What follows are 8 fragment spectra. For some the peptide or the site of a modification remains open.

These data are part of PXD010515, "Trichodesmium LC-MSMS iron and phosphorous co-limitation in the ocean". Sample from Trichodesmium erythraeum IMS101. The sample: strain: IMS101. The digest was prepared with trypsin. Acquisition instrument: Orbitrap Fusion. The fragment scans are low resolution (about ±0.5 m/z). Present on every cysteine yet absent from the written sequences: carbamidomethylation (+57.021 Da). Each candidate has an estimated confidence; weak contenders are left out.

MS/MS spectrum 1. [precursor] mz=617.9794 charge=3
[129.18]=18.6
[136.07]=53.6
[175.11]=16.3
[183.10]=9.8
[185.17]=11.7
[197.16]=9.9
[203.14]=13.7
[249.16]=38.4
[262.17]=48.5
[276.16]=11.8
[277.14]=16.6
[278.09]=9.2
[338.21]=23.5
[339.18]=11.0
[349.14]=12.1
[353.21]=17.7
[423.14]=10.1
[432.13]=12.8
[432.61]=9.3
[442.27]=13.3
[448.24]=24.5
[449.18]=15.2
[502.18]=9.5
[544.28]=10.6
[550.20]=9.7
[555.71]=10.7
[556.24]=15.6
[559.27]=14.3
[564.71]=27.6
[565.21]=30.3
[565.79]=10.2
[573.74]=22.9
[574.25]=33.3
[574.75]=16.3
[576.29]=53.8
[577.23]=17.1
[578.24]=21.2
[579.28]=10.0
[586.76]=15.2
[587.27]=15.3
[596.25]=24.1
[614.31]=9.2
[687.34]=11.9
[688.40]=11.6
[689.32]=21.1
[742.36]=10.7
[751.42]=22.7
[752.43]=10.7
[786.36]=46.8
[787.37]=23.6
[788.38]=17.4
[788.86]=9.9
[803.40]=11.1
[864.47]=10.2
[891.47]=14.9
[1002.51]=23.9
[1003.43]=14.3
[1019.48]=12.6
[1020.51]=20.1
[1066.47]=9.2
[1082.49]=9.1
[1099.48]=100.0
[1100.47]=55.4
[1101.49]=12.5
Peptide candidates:
- LYNSFKPSEPLQADSR (99%)
Share of listed intensity explained: 49%
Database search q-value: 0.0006
Protein match: Uncharacterized protein (Tery_3997, Q10XK4)
Order not fixed by the main ion series: L1-Y2, N3-F5, S8-E9, A13-D14
Peak identities:
[129.18]=18.6 <n/a>
[136.07]=53.6 <immonium Y>
[175.11]=16.3 <y1>
[183.10]=9.8 <n/a>
[185.17]=11.7 <n/a>
[197.16]=9.9 <n/a>
[203.14]=13.7 <n/a>
[249.16]=38.4 <a2>
[262.17]=48.5 <y2>
[276.16]=11.8 <n/a>
[277.14]=16.6 <b2>
[278.09]=9.2 <n/a>
[338.21]=23.5 <n/a>
[339.18]=11.0 <n/a>
[349.14]=12.1 <n/a>
[353.21]=17.7 <n/a>
[423.14]=10.1 <n/a>
[432.13]=12.8 <n/a>
[432.61]=9.3 <n/a>
[442.27]=13.3 <n/a>
[448.24]=24.5 <y4>
[449.18]=15.2 <n/a>
[502.18]=9.5 <n/a>
[544.28]=10.6 <n/a>
[550.20]=9.7 <y10^2+>
[555.71]=10.7 <n/a>
[556.24]=15.6 <n/a>
[559.27]=14.3 <y5-NH3>
[564.71]=27.6 <n/a>
[565.21]=30.3 <n/a>
[565.79]=10.2 <n/a>
[573.74]=22.9 <n/a>
[574.25]=33.3 <n/a>
[574.75]=16.3 <n/a>
[576.29]=53.8 <y5>
[577.23]=17.1 <y5 isotope>
[578.24]=21.2 <n/a>
[579.28]=10.0 <n/a>
[586.76]=15.2 <n/a>
[587.27]=15.3 <n/a>
[596.25]=24.1 <n/a>
[614.31]=9.2 <y11^2+>
[687.34]=11.9 <n/a>
[688.40]=11.6 <n/a>
[689.32]=21.1 <y6>
[742.36]=10.7 <n/a>
[751.42]=22.7 <n/a>
[752.43]=10.7 <n/a>
[786.36]=46.8 <y7>
[787.37]=23.6 <y7 isotope>
[788.38]=17.4 <n/a>
[788.86]=9.9 <y14^2+>
[803.40]=11.1 <n/a>
[864.47]=10.2 <n/a>
[891.47]=14.9 <n/a>
[1002.51]=23.9 <y9>
[1003.43]=14.3 <y9 isotope>
[1019.48]=12.6 <n/a>
[1020.51]=20.1 <n/a>
[1066.47]=9.2 <b9>
[1082.49]=9.1 <y10-NH3>
[1099.48]=100.0 <y10>
[1100.47]=55.4 <y10 isotope>
[1101.49]=12.5 <n/a>

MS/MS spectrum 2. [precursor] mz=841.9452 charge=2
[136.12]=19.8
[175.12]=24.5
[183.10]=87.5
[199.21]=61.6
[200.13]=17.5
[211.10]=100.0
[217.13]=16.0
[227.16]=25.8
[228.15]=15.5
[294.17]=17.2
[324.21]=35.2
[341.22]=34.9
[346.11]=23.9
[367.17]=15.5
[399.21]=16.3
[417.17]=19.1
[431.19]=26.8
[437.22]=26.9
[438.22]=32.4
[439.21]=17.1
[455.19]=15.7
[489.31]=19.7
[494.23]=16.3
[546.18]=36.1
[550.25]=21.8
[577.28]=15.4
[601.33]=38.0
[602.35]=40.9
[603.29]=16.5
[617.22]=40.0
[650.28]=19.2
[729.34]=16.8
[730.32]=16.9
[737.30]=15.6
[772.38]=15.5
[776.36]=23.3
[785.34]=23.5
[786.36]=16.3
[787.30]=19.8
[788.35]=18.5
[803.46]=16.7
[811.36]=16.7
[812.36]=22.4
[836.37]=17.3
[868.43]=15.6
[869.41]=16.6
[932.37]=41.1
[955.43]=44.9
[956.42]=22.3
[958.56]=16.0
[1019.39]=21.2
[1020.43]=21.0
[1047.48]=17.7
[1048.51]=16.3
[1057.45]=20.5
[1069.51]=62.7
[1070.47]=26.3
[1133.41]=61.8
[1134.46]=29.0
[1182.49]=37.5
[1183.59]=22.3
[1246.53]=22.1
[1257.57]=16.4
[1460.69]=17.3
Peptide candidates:
- IIPLINSGSFM(ox)EAFK (99%)
Share of listed intensity explained: 28%
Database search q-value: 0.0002
Protein match: Glucokinase (glk, Q117X6)
Order not fixed by the main ion series: F10-M11, E12-A13, F14-K15
Peak identities:
[136.12]=19.8 <n/a>
[175.12]=24.5 <n/a>
[183.10]=87.5 <n/a>
[199.21]=61.6 <a2>
[200.13]=17.5 <n/a>
[211.10]=100.0 <n/a>
[217.13]=16.0 <n/a>
[227.16]=25.8 <b2>
[228.15]=15.5 <n/a>
[294.17]=17.2 <y2>
[324.21]=35.2 <b3>
[341.22]=34.9 <n/a>
[346.11]=23.9 <n/a>
[367.17]=15.5 <n/a>
[399.21]=16.3 <n/a>
[417.17]=19.1 <n/a>
[431.19]=26.8 <n/a>
[437.22]=26.9 <b4>
[438.22]=32.4 <y7^2+>
[439.21]=17.1 <n/a>
[455.19]=15.7 <n/a>
[489.31]=19.7 <n/a>
[494.23]=16.3 <y4>
[546.18]=36.1 <n/a>
[550.25]=21.8 <b5>
[577.28]=15.4 <n/a>
[601.33]=38.0 <n/a>
[602.35]=40.9 <n/a>
[603.29]=16.5 <n/a>
[617.22]=40.0 <n/a>
[650.28]=19.2 <n/a>
[729.34]=16.8 <y13^2+>
[730.32]=16.9 <n/a>
[737.30]=15.6 <n/a>
[772.38]=15.5 <n/a>
[776.36]=23.3 <n/a>
[785.34]=23.5 <y14^2+>
[786.36]=16.3 <n/a>
[787.30]=19.8 <n/a>
[788.35]=18.5 <y6>
[803.46]=16.7 <n/a>
[811.36]=16.7 <n/a>
[812.36]=22.4 <n/a>
[836.37]=17.3 <n/a>
[868.43]=15.6 <n/a>
[869.41]=16.6 <n/a>
[932.37]=41.1 <y8>
[955.43]=44.9 <n/a>
[956.42]=22.3 <n/a>
[958.56]=16.0 <n/a>
[1019.39]=21.2 <y9>
[1020.43]=21.0 <n/a>
[1047.48]=17.7 <n/a>
[1048.51]=16.3 <n/a>
[1057.45]=20.5 <n/a>
[1069.51]=62.7 <n/a>
[1070.47]=26.3 <n/a>
[1133.41]=61.8 <y10>
[1134.46]=29.0 <y10 isotope>
[1182.49]=37.5 <n/a>
[1183.59]=22.3 <n/a>
[1246.53]=22.1 <y11>
[1257.57]=16.4 <n/a>
[1460.69]=17.3 <n/a>

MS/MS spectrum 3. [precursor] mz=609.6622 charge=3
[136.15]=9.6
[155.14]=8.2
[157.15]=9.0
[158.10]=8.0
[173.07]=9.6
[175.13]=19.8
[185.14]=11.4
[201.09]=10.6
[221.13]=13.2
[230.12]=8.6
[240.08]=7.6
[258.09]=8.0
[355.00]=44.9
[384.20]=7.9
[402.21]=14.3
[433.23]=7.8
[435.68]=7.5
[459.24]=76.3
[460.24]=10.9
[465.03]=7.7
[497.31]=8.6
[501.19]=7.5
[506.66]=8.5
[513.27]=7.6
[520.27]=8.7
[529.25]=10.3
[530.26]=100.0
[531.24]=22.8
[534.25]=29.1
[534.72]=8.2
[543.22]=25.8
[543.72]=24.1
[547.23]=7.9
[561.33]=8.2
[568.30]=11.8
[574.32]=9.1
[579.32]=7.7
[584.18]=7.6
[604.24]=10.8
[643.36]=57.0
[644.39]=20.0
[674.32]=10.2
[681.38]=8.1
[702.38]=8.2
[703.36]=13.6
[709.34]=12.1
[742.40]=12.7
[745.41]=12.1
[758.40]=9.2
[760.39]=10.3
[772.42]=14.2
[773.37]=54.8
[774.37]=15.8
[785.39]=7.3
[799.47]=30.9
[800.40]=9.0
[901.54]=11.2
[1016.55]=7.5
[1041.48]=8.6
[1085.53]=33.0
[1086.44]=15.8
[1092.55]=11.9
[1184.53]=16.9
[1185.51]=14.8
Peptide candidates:
- VMM(ox)RPAAPGTGVIAGGAVR (55%)
- VM(ox)MRPAAPGTGVIAGGAVR (40%)
Same sequence; the site is what is uncertain.
Protein match: Small ribosomal subunit protein uS5 (rpsE, Q110C3)
Peak identities for the first candidate:
[136.15]=9.6 <n/a>
[155.14]=8.2 <n/a>
[157.15]=9.0 <y1-H2O>
[158.10]=8.0 <n/a>
[173.07]=9.6 <y3^2+>
[175.13]=19.8 <y1>
[185.14]=11.4 <n/a>
[201.09]=10.6 <n/a>
[221.13]=13.2 <n/a>
[230.12]=8.6 <y5^2+>
[240.08]=7.6 <n/a>
[258.09]=8.0 <n/a>
[355.00]=44.9 <n/a>
[384.20]=7.9 <y4-H2O>
[402.21]=14.3 <y4>
[433.23]=7.8 <n/a>
[435.68]=7.5 <b8^2+>
[459.24]=76.3 <y5>
[460.24]=10.9 <y5 isotope>
[465.03]=7.7 <n/a>
[497.31]=8.6 <n/a>
[501.19]=7.5 <n/a>
[506.66]=8.5 <n/a>
[513.27]=7.6 <y6-NH3>
[520.27]=8.7 <n/a>
[529.25]=10.3 <n/a>
[530.26]=100.0 <y6>
[531.24]=22.8 <y6 isotope>
[534.25]=29.1 <b4>
[534.72]=8.2 <n/a>
[543.22]=25.8 <b11^2+>
[543.72]=24.1 <n/a>
[547.23]=7.9 <n/a>
[561.33]=8.2 <n/a>
[568.30]=11.8 <n/a>
[574.32]=9.1 <n/a>
[579.32]=7.7 <n/a>
[584.18]=7.6 <n/a>
[604.24]=10.8 <n/a>
[643.36]=57.0 <y7>
[644.39]=20.0 <y7 isotope>
[674.32]=10.2 <a6>
[681.38]=8.1 <n/a>
[702.38]=8.2 <b6>
[703.36]=13.6 <n/a>
[709.34]=12.1 <n/a>
[742.40]=12.7 <y8>
[745.41]=12.1 <n/a>
[758.40]=9.2 <n/a>
[760.39]=10.3 <n/a>
[772.42]=14.2 <n/a>
[773.37]=54.8 <b7>
[774.37]=15.8 <b7 isotope>
[785.39]=7.3 <n/a>
[799.47]=30.9 <y9>
[800.40]=9.0 <y9 isotope>
[901.54]=11.2 <n/a>
[1016.55]=7.5 <n/a>
[1041.48]=8.6 <n/a>
[1085.53]=33.0 <b11>
[1086.44]=15.8 <b11 isotope>
[1092.55]=11.9 <n/a>
[1184.53]=16.9 <b12>
[1185.51]=14.8 <b12 isotope>

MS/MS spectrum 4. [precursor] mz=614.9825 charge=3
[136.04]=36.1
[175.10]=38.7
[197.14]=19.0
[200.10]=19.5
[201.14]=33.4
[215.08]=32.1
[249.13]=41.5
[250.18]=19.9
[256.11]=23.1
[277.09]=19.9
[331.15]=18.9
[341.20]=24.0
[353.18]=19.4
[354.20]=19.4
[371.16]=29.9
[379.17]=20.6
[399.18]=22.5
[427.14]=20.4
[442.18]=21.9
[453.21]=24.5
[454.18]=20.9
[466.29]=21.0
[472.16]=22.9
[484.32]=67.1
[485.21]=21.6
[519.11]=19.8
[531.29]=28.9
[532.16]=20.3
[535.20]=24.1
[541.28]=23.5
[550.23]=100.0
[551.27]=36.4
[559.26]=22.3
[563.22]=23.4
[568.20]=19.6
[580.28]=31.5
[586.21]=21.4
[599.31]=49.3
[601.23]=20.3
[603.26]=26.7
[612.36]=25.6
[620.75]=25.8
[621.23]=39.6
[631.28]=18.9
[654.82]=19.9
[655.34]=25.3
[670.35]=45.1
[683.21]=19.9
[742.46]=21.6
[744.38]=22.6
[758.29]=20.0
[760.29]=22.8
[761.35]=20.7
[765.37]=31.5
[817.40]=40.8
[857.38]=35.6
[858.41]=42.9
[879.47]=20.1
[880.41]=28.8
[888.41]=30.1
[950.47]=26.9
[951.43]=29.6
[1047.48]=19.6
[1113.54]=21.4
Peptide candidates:
- GSSASNVPPGTAFADLPVR (90%)
Share of listed intensity explained: 29%
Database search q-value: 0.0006
Protein match: Rubredoxin (Tery_3502, Q10YT2)
Order not fixed by the main ion series: G1-V7, G10-T11, P17-V18
Peak identities:
[136.04]=36.1 <n/a>
[175.10]=38.7 <y1>
[197.14]=19.0 <n/a>
[200.10]=19.5 <n/a>
[201.14]=33.4 <n/a>
[215.08]=32.1 <n/a>
[249.13]=41.5 <n/a>
[250.18]=19.9 <n/a>
[256.11]=23.1 <y2-H2O>
[277.09]=19.9 <n/a>
[331.15]=18.9 <n/a>
[341.20]=24.0 <n/a>
[353.18]=19.4 <y3-H2O>
[354.20]=19.4 <y3-NH3>
[371.16]=29.9 <y3>
[379.17]=20.6 <n/a>
[399.18]=22.5 <b9^2+>
[427.14]=20.4 <n/a>
[442.18]=21.9 <n/a>
[453.21]=24.5 <n/a>
[454.18]=20.9 <n/a>
[466.29]=21.0 <y4-H2O>
[472.16]=22.9 <n/a>
[484.32]=67.1 <y4>
[485.21]=21.6 <y4 isotope>
[519.11]=19.8 <n/a>
[531.29]=28.9 <n/a>
[532.16]=20.3 <n/a>
[535.20]=24.1 <n/a>
[541.28]=23.5 <n/a>
[550.23]=100.0 <n/a>
[551.27]=36.4 <n/a>
[559.26]=22.3 <n/a>
[563.22]=23.4 <n/a>
[568.20]=19.6 <n/a>
[580.28]=31.5 <n/a>
[586.21]=21.4 <b7-NH3>
[599.31]=49.3 <y5>
[601.23]=20.3 <n/a>
[603.26]=26.7 <b7>
[612.36]=25.6 <n/a>
[620.75]=25.8 <n/a>
[621.23]=39.6 <y12^2+>
[631.28]=18.9 <n/a>
[654.82]=19.9 <n/a>
[655.34]=25.3 <n/a>
[670.35]=45.1 <y6>
[683.21]=19.9 <n/a>
[742.46]=21.6 <n/a>
[744.38]=22.6 <n/a>
[758.29]=20.0 <n/a>
[760.29]=22.8 <n/a>
[761.35]=20.7 <n/a>
[765.37]=31.5 <n/a>
[817.40]=40.8 <y7>
[857.38]=35.6 <n/a>
[858.41]=42.9 <n/a>
[879.47]=20.1 <n/a>
[880.41]=28.8 <n/a>
[888.41]=30.1 <y8>
[950.47]=26.9 <n/a>
[951.43]=29.6 <n/a>
[1047.48]=19.6 <n/a>
[1113.54]=21.4 <n/a>

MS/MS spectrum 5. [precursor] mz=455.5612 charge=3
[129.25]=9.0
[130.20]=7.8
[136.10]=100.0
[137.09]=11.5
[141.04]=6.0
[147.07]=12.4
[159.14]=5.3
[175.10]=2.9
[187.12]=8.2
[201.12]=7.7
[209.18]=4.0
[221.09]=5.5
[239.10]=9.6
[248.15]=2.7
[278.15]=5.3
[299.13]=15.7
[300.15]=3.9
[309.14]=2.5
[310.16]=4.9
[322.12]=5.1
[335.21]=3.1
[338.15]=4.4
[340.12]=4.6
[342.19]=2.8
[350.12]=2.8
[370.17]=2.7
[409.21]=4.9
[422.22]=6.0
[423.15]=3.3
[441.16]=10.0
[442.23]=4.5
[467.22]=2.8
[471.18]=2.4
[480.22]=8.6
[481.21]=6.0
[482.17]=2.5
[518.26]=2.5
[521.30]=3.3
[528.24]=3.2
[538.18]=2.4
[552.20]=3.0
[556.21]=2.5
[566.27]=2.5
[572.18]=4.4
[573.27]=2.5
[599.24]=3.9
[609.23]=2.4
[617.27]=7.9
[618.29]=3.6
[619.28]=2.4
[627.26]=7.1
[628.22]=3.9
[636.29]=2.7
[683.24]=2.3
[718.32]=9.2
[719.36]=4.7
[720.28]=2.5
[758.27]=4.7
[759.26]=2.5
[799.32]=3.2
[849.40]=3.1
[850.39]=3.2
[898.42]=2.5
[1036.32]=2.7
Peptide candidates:
- DLTHVYDVSSTK (99%)
Share of listed intensity explained: 42%
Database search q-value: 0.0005
Protein match: Sugar transferase (Tery_2521, Q111U7)
Order not fixed by the main ion series: D1-T3
Peak identities:
[129.25]=9.0 <y1-H2O>
[130.20]=7.8 <n/a>
[136.10]=100.0 <immonium Y>
[137.09]=11.5 <n/a>
[141.04]=6.0 <n/a>
[147.07]=12.4 <y1>
[159.14]=5.3 <n/a>
[175.10]=2.9 <n/a>
[187.12]=8.2 <n/a>
[201.12]=7.7 <a2>
[209.18]=4.0 <n/a>
[221.09]=5.5 <n/a>
[239.10]=9.6 <n/a>
[248.15]=2.7 <y2>
[278.15]=5.3 <n/a>
[299.13]=15.7 <n/a>
[300.15]=3.9 <n/a>
[309.14]=2.5 <n/a>
[310.16]=4.9 <n/a>
[322.12]=5.1 <n/a>
[335.21]=3.1 <y3>
[338.15]=4.4 <n/a>
[340.12]=4.6 <n/a>
[342.19]=2.8 <n/a>
[350.12]=2.8 <n/a>
[370.17]=2.7 <n/a>
[409.21]=4.9 <n/a>
[422.22]=6.0 <y4>
[423.15]=3.3 <n/a>
[441.16]=10.0 <y8-H2O^2+ or y8-NH3^2+>
[442.23]=4.5 <n/a>
[467.22]=2.8 <b4>
[471.18]=2.4 <n/a>
[480.22]=8.6 <n/a>
[481.21]=6.0 <n/a>
[482.17]=2.5 <n/a>
[518.26]=2.5 <y9^2+>
[521.30]=3.3 <y5>
[528.24]=3.2 <n/a>
[538.18]=2.4 <n/a>
[552.20]=3.0 <n/a>
[556.21]=2.5 <n/a>
[566.27]=2.5 <b5>
[572.18]=4.4 <n/a>
[573.27]=2.5 <n/a>
[599.24]=3.9 <n/a>
[609.23]=2.4 <n/a>
[617.27]=7.9 <n/a>
[618.29]=3.6 <n/a>
[619.28]=2.4 <n/a>
[627.26]=7.1 <n/a>
[628.22]=3.9 <n/a>
[636.29]=2.7 <y6>
[683.24]=2.3 <n/a>
[718.32]=9.2 <n/a>
[719.36]=4.7 <n/a>
[720.28]=2.5 <n/a>
[758.27]=4.7 <n/a>
[759.26]=2.5 <n/a>
[799.32]=3.2 <y7>
[849.40]=3.1 <n/a>
[850.39]=3.2 <n/a>
[898.42]=2.5 <y8>
[1036.32]=2.7 <n/a>

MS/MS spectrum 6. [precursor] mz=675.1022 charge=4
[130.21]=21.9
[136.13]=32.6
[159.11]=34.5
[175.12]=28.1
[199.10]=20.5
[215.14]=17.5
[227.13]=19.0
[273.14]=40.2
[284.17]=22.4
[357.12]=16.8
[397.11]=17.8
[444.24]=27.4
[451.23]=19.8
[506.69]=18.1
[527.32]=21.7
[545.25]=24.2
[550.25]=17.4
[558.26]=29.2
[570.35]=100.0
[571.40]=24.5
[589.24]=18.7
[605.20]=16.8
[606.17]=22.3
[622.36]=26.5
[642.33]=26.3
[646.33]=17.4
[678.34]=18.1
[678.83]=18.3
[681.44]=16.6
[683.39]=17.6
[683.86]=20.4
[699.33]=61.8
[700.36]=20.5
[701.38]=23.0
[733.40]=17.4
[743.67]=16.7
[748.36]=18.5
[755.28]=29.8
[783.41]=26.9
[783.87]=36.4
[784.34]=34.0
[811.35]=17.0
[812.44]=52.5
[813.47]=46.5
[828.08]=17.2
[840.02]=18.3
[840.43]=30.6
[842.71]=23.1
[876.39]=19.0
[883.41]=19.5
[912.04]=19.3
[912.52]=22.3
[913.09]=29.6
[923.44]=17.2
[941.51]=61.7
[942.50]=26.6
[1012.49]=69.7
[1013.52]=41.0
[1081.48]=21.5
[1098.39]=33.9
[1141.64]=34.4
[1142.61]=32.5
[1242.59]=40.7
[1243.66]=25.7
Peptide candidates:
- NWTTHNSSSTILLTEAEIEPLGKR (90%)
Share of listed intensity explained: 40%
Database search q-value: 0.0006
Protein match: Protein splicing site (Tery_0425, Q119D9)
Order not fixed by the main ion series: N1-L12, P20-K23
Peak identities:
[130.21]=21.9 <n/a>
[136.13]=32.6 <n/a>
[159.11]=34.5 <immonium W>
[175.12]=28.1 <y1>
[199.10]=20.5 <n/a>
[215.14]=17.5 <n/a>
[227.13]=19.0 <n/a>
[273.14]=40.2 <a2>
[284.17]=22.4 <n/a>
[357.12]=16.8 <n/a>
[397.11]=17.8 <n/a>
[444.24]=27.4 <n/a>
[451.23]=19.8 <n/a>
[506.69]=18.1 <n/a>
[527.32]=21.7 <n/a>
[545.25]=24.2 <n/a>
[550.25]=17.4 <n/a>
[558.26]=29.2 <n/a>
[570.35]=100.0 <y5>
[571.40]=24.5 <y5 isotope>
[589.24]=18.7 <n/a>
[605.20]=16.8 <n/a>
[606.17]=22.3 <n/a>
[622.36]=26.5 <n/a>
[642.33]=26.3 <n/a>
[646.33]=17.4 <n/a>
[678.34]=18.1 <n/a>
[678.83]=18.3 <y12^2+>
[681.44]=16.6 <n/a>
[683.39]=17.6 <n/a>
[683.86]=20.4 <n/a>
[699.33]=61.8 <y6>
[700.36]=20.5 <y6 isotope>
[701.38]=23.0 <n/a>
[733.40]=17.4 <n/a>
[743.67]=16.7 <n/a>
[748.36]=18.5 <n/a>
[755.28]=29.8 <n/a>
[783.41]=26.9 <n/a>
[783.87]=36.4 <n/a>
[784.34]=34.0 <n/a>
[811.35]=17.0 <n/a>
[812.44]=52.5 <y7>
[813.47]=46.5 <n/a>
[828.08]=17.2 <n/a>
[840.02]=18.3 <n/a>
[840.43]=30.6 <n/a>
[842.71]=23.1 <n/a>
[876.39]=19.0 <n/a>
[883.41]=19.5 <n/a>
[912.04]=19.3 <n/a>
[912.52]=22.3 <n/a>
[913.09]=29.6 <n/a>
[923.44]=17.2 <n/a>
[941.51]=61.7 <y8>
[942.50]=26.6 <y8 isotope>
[1012.49]=69.7 <y9>
[1013.52]=41.0 <y9 isotope>
[1081.48]=21.5 <n/a>
[1098.39]=33.9 <y20^2+ or b10-H2O>
[1141.64]=34.4 <y10>
[1142.61]=32.5 <n/a>
[1242.59]=40.7 <y11>
[1243.66]=25.7 <y11 isotope>

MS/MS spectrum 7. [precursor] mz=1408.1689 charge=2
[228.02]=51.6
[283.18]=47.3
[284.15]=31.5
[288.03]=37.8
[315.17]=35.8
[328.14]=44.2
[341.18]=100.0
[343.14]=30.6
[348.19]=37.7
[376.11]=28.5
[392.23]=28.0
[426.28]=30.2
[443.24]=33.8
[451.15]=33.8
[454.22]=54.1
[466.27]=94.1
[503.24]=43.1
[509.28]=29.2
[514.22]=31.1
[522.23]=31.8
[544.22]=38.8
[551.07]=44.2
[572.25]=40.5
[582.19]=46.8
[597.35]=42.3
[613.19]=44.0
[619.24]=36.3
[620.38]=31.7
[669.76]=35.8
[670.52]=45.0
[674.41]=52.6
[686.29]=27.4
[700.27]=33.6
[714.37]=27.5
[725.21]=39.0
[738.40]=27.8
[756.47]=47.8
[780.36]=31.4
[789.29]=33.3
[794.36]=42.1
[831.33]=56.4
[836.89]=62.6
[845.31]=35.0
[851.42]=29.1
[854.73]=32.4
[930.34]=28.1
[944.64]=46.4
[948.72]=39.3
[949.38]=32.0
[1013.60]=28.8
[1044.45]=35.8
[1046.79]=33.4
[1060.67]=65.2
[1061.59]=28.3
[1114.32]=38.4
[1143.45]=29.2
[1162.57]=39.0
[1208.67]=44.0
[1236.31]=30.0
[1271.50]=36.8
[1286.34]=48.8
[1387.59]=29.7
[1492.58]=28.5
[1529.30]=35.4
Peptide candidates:
- NLLFWPDVTVSQENNNIYSDYQR (90%)
Share of listed intensity explained: 18%
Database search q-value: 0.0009
Protein match: Sulfotransferase (Tery_1486, Q115Q0)
Order not fixed by the main ion series: N1-L2, F4-W5, P6-E13, Y18-D20, Y21-R23
Peak identities:
[228.02]=51.6 <b2>
[283.18]=47.3 <n/a>
[284.15]=31.5 <n/a>
[288.03]=37.8 <n/a>
[315.17]=35.8 <n/a>
[328.14]=44.2 <n/a>
[341.18]=100.0 <b3>
[343.14]=30.6 <n/a>
[348.19]=37.7 <n/a>
[376.11]=28.5 <n/a>
[392.23]=28.0 <n/a>
[426.28]=30.2 <n/a>
[443.24]=33.8 <n/a>
[451.15]=33.8 <n/a>
[454.22]=54.1 <n/a>
[466.27]=94.1 <y3>
[503.24]=43.1 <n/a>
[509.28]=29.2 <n/a>
[514.22]=31.1 <n/a>
[522.23]=31.8 <n/a>
[544.22]=38.8 <n/a>
[551.07]=44.2 <n/a>
[572.25]=40.5 <n/a>
[582.19]=46.8 <n/a>
[597.35]=42.3 <n/a>
[613.19]=44.0 <n/a>
[619.24]=36.3 <n/a>
[620.38]=31.7 <n/a>
[669.76]=35.8 <n/a>
[670.52]=45.0 <n/a>
[674.41]=52.6 <b5>
[686.29]=27.4 <n/a>
[700.27]=33.6 <n/a>
[714.37]=27.5 <n/a>
[725.21]=39.0 <n/a>
[738.40]=27.8 <n/a>
[756.47]=47.8 <n/a>
[780.36]=31.4 <n/a>
[789.29]=33.3 <n/a>
[794.36]=42.1 <n/a>
[831.33]=56.4 <y6>
[836.89]=62.6 <n/a>
[845.31]=35.0 <n/a>
[851.42]=29.1 <n/a>
[854.73]=32.4 <n/a>
[930.34]=28.1 <n/a>
[944.64]=46.4 <y7>
[948.72]=39.3 <n/a>
[949.38]=32.0 <n/a>
[1013.60]=28.8 <n/a>
[1044.45]=35.8 <n/a>
[1046.79]=33.4 <n/a>
[1060.67]=65.2 <n/a>
[1061.59]=28.3 <n/a>
[1114.32]=38.4 <n/a>
[1143.45]=29.2 <n/a>
[1162.57]=39.0 <n/a>
[1208.67]=44.0 <n/a>
[1236.31]=30.0 <n/a>
[1271.50]=36.8 <n/a>
[1286.34]=48.8 <y10>
[1387.59]=29.7 <n/a>
[1492.58]=28.5 <n/a>
[1529.30]=35.4 <n/a>

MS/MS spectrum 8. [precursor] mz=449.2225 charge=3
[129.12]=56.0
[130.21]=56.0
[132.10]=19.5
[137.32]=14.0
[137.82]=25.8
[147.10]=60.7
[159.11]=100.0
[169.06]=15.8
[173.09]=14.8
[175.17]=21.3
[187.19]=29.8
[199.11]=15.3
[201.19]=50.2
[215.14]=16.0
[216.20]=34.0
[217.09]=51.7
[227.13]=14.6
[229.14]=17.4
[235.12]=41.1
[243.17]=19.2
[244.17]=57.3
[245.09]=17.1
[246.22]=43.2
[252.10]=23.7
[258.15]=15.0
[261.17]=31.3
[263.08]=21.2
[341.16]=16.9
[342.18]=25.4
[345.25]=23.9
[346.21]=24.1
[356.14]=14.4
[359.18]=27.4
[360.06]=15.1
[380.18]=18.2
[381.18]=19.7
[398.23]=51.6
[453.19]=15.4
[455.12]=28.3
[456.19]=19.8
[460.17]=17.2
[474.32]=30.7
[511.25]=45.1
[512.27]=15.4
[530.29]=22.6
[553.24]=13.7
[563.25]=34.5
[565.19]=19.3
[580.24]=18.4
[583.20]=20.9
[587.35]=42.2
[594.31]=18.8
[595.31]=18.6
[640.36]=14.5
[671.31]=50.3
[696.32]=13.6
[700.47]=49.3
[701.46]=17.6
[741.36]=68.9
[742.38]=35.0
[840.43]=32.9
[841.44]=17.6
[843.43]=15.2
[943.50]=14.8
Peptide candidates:
- FDGWVTELHNK (99%)
Share of listed intensity explained: 35%
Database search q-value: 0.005
Protein match: 9,9'-di-cis-zeta-carotene desaturase (Tery_3954, Q10XP3)
Order not fixed by the main ion series: F1-D2, G3-W4
Peak identities:
[129.12]=56.0 <y1-H2O>
[130.21]=56.0 <n/a>
[132.10]=19.5 <n/a>
[137.32]=14.0 <n/a>
[137.82]=25.8 <n/a>
[147.10]=60.7 <y1>
[159.11]=100.0 <immonium W>
[169.06]=15.8 <n/a>
[173.09]=14.8 <n/a>
[175.17]=21.3 <n/a>
[187.19]=29.8 <n/a>
[199.11]=15.3 <n/a>
[201.19]=50.2 <n/a>
[215.14]=16.0 <n/a>
[216.20]=34.0 <n/a>
[217.09]=51.7 <n/a>
[227.13]=14.6 <n/a>
[229.14]=17.4 <n/a>
[235.12]=41.1 <a2>
[243.17]=19.2 <y2-H2O>
[244.17]=57.3 <n/a>
[245.09]=17.1 <n/a>
[246.22]=43.2 <n/a>
[252.10]=23.7 <n/a>
[258.15]=15.0 <n/a>
[261.17]=31.3 <y2>
[263.08]=21.2 <b2>
[341.16]=16.9 <n/a>
[342.18]=25.4 <n/a>
[345.25]=23.9 <n/a>
[346.21]=24.1 <n/a>
[356.14]=14.4 <n/a>
[359.18]=27.4 <n/a>
[360.06]=15.1 <n/a>
[380.18]=18.2 <y3-H2O>
[381.18]=19.7 <y3-NH3>
[398.23]=51.6 <y3>
[453.19]=15.4 <n/a>
[455.12]=28.3 <n/a>
[456.19]=19.8 <n/a>
[460.17]=17.2 <n/a>
[474.32]=30.7 <n/a>
[511.25]=45.1 <y4>
[512.27]=15.4 <y4 isotope>
[530.29]=22.6 <n/a>
[553.24]=13.7 <n/a>
[563.25]=34.5 <n/a>
[565.19]=19.3 <n/a>
[580.24]=18.4 <n/a>
[583.20]=20.9 <n/a>
[587.35]=42.2 <n/a>
[594.31]=18.8 <n/a>
[595.31]=18.6 <n/a>
[640.36]=14.5 <y5>
[671.31]=50.3 <n/a>
[696.32]=13.6 <n/a>
[700.47]=49.3 <n/a>
[701.46]=17.6 <n/a>
[741.36]=68.9 <y6>
[742.38]=35.0 <y6 isotope>
[840.43]=32.9 <y7>
[841.44]=17.6 <y7 isotope>
[843.43]=15.2 <n/a>
[943.50]=14.8 <n/a>